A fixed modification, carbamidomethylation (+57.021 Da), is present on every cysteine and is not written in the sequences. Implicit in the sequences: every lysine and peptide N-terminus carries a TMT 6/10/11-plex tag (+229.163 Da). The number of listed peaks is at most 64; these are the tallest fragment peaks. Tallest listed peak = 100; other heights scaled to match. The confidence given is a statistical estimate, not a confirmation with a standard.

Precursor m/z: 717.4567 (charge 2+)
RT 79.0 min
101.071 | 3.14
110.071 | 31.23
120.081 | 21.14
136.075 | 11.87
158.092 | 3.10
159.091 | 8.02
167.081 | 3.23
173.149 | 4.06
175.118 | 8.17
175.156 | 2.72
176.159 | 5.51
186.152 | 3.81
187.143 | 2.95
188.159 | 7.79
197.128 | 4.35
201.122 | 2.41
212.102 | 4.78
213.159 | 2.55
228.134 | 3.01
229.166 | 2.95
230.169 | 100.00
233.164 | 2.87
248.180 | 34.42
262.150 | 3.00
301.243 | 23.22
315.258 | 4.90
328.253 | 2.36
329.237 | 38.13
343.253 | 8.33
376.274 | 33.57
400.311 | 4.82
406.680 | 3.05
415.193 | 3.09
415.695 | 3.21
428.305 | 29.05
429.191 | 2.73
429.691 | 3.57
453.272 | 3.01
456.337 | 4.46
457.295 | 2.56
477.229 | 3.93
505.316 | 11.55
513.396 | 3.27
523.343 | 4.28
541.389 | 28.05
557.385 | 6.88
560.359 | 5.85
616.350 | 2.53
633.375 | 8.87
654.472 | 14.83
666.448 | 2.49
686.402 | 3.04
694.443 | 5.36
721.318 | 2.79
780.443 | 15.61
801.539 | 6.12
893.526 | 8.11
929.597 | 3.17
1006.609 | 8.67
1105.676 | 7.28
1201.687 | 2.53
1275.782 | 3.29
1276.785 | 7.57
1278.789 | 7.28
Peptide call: VVLLFQEK, 99%
Modifications: only the fixed ones
Chemical formula: C63[13C]8H118N12[15N]2O16
Share of listed intensity explained: 60%
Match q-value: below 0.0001
Observed mass: 1432.899 Da
Peak labels:
101.07 imm Q
120.08 imm F
213.16 int. VL
230.17 cleaved tag
301.24 a1
329.24 b1
376.27 y1
400.31 a2
428.31 b2
505.32 y2
513.40 a3
541.39 b3
616.35 y3-NH3
633.38 y3
654.47 b4
780.44 y4
801.54 b5
893.53 y5
929.60 b6
1006.61 y6
1105.68 y7

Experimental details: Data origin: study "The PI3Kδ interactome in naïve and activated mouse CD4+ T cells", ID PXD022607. Sample origin: Mus musculus. Peptides were produced with trypsin as the protease. MS2 spectra: HCD, acquired on Q Exactive Plus.